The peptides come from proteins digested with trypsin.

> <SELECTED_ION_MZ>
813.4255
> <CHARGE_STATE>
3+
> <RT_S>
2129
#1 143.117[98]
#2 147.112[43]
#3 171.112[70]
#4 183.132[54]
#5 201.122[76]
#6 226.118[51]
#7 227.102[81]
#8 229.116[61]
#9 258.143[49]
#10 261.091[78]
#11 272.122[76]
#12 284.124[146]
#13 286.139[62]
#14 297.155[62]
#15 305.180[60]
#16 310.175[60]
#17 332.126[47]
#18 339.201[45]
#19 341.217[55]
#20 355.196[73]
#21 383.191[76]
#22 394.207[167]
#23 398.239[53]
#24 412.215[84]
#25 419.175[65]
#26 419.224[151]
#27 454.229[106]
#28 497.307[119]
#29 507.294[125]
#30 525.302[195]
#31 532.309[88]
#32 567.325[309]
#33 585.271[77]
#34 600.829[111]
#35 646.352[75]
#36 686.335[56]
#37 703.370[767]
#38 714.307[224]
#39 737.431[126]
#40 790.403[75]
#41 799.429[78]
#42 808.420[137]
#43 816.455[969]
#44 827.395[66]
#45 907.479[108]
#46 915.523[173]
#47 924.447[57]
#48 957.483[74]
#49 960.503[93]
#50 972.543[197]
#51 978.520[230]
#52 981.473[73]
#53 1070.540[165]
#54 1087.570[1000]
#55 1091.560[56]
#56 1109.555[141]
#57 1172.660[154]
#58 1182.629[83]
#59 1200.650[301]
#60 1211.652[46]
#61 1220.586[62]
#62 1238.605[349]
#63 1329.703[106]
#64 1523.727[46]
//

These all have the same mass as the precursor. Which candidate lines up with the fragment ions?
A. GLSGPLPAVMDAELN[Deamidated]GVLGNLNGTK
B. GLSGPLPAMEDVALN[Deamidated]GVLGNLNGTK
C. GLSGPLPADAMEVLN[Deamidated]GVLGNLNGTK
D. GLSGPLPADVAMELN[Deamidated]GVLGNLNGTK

GLSGPLPADVAMELN[Deamidated]GVLGNLNGTK, labeled D. The b and y ion matches total 21 for A, 19 for B, 20 for C and 24 for D.

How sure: 0.99
What each peak is: 143.12 a2, 147.11 y1, 171.11 b2, 201.12 int LS, 229.12 int LN[Deamidated], 258.14 b3, 261.09 int ME, 272.12 int N[Deamidated]GV, 284.12 int PAD, 286.14 int ADV, 297.16 b4-H2O, 305.18 y3, 332.13 int AME, 355.20 int LSGP, 383.19 int PADV, 394.21 b5-H2O, 398.24 int LGNL, 412.22 b5, 419.22 y4, 454.23 int PADVA, 497.31 a6, 507.29 b6-H2O, 525.30 b6, 532.31 y5, 585.27 int PADVAM, 600.83 y12²⁺, 646.35 y6, 686.34 y7-NH3, 703.37 y7, 790.40 b9-H2O, 799.43 y8-NH3, 808.42 b9, 816.46 y8, 907.48 b10, 915.52 y9, 957.48 y19²⁺, 960.50 b11-H2O, 972.54 y10, 978.52 b11, 1070.54 y11-NH3, 1087.57 y11, 1091.56 b12-H2O, 1109.56 b12, 1182.63 y12-H2O, 1200.65 y12, 1220.59 b13-H2O, 1238.61 b13, 1329.70 y13, 1523.73 b16